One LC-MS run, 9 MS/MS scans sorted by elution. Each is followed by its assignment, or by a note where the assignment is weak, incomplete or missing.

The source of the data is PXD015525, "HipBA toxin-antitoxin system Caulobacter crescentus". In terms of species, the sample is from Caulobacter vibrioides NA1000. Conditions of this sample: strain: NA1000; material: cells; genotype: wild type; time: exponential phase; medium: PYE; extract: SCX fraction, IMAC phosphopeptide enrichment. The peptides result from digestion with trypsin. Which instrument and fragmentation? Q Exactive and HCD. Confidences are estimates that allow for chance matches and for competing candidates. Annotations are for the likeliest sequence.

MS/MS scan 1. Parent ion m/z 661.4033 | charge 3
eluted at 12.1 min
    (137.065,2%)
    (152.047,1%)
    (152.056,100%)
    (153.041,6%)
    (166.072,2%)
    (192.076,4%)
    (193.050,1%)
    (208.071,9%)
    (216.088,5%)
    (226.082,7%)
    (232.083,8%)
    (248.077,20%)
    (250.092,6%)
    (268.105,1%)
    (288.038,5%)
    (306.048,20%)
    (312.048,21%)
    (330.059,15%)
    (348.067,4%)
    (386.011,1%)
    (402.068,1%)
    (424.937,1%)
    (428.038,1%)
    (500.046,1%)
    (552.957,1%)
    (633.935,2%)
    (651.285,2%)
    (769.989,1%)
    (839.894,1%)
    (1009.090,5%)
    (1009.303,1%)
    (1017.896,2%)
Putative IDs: unassigned
Measured neutral mass: 1981.188 Da

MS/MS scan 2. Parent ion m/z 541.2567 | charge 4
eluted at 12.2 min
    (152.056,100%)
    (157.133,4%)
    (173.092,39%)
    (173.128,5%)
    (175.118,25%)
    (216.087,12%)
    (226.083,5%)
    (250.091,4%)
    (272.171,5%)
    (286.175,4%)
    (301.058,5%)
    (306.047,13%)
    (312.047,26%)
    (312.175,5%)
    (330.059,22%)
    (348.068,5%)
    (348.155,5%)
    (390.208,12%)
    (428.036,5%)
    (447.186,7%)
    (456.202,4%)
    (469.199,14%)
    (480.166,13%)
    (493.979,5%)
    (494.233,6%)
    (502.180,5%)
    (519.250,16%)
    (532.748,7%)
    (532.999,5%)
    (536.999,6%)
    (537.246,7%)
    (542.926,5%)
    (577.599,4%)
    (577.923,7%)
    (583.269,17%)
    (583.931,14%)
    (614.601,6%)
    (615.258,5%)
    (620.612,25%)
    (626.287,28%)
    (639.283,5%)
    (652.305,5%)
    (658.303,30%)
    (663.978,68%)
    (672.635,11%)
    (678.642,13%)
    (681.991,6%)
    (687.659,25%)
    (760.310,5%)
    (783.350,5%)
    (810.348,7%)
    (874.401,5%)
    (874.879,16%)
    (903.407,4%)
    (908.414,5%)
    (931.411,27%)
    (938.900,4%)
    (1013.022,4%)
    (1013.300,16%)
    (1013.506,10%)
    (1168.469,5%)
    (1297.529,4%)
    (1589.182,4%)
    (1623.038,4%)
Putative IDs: none found
Measured neutral mass: 2160.998 Da

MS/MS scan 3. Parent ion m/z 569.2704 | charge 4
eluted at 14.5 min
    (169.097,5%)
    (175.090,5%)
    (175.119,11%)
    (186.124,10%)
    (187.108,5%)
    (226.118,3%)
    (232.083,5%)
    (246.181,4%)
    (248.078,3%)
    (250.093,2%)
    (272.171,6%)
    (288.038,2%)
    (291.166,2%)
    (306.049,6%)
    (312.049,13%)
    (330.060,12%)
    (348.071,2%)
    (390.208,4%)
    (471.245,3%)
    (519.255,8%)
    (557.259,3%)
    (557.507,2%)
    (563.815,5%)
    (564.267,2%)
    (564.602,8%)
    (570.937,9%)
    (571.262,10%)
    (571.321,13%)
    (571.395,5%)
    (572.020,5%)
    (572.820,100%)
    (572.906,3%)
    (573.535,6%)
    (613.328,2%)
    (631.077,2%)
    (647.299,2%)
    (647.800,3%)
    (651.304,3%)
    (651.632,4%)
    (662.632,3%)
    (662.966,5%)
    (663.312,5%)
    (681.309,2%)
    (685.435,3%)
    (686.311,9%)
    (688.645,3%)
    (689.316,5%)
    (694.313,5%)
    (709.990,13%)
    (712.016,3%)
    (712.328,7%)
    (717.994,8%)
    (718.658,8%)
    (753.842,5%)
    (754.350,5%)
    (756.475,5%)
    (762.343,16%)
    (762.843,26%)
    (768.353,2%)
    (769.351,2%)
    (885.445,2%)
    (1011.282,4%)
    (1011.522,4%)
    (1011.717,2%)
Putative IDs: no reliable match
Measured neutral mass: 2273.052 Da

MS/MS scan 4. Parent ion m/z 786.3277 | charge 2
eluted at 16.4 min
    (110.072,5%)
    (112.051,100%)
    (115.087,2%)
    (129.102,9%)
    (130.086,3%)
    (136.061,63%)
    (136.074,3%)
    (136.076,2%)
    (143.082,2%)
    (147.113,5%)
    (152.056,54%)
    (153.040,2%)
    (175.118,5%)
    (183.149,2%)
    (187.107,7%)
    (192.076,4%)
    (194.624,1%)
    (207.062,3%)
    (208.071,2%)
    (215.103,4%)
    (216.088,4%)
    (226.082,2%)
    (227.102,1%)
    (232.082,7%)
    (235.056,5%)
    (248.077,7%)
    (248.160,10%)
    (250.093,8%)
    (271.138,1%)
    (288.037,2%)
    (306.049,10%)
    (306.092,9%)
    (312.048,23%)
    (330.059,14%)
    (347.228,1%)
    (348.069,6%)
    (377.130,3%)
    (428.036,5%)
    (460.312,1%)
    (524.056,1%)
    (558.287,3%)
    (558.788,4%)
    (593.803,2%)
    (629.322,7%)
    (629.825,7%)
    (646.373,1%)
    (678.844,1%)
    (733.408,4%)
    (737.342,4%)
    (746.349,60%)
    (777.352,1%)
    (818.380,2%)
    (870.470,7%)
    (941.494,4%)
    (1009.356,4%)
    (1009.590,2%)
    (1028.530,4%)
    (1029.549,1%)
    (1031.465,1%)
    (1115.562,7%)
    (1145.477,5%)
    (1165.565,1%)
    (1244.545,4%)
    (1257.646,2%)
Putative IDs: unknown
Measured neutral mass: 1570.641 Da

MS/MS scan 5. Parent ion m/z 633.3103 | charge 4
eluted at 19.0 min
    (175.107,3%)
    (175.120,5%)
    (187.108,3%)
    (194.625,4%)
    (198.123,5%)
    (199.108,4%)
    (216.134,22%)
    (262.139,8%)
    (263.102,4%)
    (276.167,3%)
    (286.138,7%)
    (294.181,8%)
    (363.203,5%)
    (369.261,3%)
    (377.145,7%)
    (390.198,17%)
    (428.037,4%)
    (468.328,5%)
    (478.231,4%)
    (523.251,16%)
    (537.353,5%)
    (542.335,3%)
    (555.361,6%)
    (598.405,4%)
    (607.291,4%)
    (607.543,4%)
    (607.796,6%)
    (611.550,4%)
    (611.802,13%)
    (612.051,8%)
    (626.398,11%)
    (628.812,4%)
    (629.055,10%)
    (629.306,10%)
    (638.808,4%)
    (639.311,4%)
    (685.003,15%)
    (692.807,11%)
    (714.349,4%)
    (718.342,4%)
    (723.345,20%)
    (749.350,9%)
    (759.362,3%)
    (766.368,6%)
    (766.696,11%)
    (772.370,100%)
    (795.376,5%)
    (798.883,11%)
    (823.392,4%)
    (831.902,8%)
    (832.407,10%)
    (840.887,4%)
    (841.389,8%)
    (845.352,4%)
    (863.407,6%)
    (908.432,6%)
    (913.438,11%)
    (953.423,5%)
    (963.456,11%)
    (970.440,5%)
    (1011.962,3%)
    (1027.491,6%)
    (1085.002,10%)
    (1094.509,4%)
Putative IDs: unidentified
Measured neutral mass: 2529.212 Da

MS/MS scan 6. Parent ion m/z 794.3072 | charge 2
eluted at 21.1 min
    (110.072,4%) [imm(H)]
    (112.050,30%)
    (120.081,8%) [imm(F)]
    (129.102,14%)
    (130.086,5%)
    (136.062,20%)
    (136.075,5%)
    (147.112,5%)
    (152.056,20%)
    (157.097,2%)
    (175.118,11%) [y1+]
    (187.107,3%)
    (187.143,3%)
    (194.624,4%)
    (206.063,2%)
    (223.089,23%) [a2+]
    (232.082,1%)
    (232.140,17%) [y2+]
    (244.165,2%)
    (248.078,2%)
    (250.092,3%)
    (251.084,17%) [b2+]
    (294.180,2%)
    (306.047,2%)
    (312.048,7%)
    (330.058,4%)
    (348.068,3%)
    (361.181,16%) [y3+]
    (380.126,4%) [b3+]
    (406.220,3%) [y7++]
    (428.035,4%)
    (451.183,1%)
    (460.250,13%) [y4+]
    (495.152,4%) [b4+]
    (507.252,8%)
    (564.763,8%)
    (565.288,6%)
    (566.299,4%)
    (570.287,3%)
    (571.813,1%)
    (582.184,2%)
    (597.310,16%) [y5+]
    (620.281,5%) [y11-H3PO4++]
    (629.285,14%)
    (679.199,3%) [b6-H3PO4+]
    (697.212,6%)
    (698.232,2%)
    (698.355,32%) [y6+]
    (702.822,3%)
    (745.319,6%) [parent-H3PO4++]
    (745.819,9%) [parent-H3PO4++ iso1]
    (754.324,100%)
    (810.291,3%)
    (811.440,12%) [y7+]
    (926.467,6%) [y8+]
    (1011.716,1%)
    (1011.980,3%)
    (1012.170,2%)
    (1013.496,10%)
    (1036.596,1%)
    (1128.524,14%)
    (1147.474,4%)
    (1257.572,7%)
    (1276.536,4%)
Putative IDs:
- CFEDS(+79.97)DITHVEGR (prob. 90%)
Modifications: phosphorylation on S5; Share of listed intensity explained: 38%; Protein's organism: Caulobacter vibrioides; Measured neutral mass: 1586.600 Da; Residues the ladder does not order: C1-F2

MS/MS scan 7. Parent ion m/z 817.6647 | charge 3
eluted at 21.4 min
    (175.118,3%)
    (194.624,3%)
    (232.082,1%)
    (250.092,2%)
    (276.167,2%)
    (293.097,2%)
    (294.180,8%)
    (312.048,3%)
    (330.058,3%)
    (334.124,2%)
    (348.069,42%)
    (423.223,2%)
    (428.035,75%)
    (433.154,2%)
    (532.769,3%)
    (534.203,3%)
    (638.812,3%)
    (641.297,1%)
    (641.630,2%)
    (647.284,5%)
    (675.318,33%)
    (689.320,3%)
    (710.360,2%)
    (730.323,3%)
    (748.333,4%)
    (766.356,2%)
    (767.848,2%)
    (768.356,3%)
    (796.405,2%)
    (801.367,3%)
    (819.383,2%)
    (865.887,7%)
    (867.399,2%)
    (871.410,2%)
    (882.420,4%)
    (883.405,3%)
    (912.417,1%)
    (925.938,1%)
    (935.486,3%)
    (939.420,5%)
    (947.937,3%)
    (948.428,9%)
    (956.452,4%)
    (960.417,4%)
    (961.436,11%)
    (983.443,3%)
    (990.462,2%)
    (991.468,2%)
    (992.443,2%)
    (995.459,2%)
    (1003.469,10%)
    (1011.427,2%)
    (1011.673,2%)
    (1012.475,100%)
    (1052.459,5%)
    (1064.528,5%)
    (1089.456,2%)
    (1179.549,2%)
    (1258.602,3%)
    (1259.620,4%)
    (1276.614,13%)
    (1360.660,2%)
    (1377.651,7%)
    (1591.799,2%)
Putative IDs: no confident match
Measured neutral mass: 2449.972 Da

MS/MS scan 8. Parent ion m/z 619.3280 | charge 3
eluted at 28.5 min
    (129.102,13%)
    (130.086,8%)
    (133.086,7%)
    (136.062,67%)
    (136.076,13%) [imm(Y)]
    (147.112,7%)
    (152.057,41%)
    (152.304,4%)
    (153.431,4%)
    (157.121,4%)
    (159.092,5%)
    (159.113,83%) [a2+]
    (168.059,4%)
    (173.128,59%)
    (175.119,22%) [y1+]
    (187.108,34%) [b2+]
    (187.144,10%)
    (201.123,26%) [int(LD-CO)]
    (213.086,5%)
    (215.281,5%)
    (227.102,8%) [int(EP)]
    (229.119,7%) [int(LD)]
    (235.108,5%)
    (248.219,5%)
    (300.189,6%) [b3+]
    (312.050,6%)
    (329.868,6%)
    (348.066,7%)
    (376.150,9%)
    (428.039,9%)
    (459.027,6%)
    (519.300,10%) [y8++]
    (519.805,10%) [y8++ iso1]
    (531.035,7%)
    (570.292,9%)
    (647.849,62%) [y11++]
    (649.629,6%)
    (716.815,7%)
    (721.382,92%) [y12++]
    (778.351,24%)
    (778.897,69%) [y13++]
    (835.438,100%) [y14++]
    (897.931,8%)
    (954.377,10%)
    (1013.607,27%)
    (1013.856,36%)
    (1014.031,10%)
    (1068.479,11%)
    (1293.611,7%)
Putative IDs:
- SVLDFGAEPSRVFLYR (prob. 90%)
Modifications: none; Share of listed intensity explained: 54%; Protein's organism: Caulobacter vibrioides; Measured neutral mass: 1854.962 Da; Residues the ladder does not order: S1-V2, G6-E8, P9-Y15

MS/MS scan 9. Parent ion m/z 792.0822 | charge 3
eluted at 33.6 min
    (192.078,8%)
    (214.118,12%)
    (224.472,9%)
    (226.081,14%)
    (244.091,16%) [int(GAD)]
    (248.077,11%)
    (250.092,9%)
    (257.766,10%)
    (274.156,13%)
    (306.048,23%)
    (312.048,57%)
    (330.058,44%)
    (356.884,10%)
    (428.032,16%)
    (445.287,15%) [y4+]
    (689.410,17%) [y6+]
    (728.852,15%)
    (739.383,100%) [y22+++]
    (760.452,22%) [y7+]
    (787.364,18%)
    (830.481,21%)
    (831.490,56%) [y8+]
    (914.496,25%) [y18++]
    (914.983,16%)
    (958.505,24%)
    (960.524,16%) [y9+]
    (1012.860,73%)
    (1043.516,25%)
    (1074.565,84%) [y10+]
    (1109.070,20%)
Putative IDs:
- GTPGFSGADLANLVNEAALMAARK (prob. 90%)
Modifications: none; Share of listed intensity explained: 44%; Protein's organism: Caulobacter vibrioides; Measured neutral mass: 2373.225 Da; Residues the ladder does not order: G1-T2, P3-S6, G7-V14, L19-M20, A21-K24